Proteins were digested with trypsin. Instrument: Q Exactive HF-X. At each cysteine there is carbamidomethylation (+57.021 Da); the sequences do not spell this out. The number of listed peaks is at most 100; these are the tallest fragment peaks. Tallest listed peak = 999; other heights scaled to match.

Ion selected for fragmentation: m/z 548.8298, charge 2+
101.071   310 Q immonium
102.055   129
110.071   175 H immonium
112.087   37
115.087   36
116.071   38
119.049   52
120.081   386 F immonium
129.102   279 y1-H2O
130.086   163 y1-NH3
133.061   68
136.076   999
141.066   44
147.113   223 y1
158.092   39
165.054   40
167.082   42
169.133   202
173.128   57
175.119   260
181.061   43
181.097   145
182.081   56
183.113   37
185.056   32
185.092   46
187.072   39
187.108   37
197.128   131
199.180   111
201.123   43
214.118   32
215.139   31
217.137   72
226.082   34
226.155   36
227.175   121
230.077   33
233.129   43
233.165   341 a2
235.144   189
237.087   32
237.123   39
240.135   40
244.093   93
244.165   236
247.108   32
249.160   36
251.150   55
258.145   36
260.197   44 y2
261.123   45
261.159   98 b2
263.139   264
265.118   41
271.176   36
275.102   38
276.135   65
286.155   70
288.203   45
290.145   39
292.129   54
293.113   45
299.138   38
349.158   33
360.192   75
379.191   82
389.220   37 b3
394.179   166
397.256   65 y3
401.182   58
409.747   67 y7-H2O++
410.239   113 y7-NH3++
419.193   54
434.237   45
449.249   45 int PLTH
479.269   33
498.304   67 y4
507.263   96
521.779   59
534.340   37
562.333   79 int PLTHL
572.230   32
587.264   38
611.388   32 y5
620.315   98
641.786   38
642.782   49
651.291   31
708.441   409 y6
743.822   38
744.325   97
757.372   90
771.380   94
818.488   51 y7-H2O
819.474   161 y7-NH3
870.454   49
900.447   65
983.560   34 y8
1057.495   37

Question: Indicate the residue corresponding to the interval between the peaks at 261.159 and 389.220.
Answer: It works out to 128.061, which fits glutamine (Q) (residue mass 128.059).

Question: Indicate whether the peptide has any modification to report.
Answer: Nope.

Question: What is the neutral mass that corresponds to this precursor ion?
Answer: The value is 1095.645 Da, the product of (m/z − 1.00728) and 2.

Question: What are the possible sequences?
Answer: LFQPLTHLK, probability 99%

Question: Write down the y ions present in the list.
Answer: y1, y2, y3, y4, y5, y6 and y8.

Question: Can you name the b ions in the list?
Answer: b2 and b3.

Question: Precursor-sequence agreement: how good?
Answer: The m/z calculates to 548.8293, so the error is +0.9 ppm.

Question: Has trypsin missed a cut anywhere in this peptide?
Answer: Count: 0.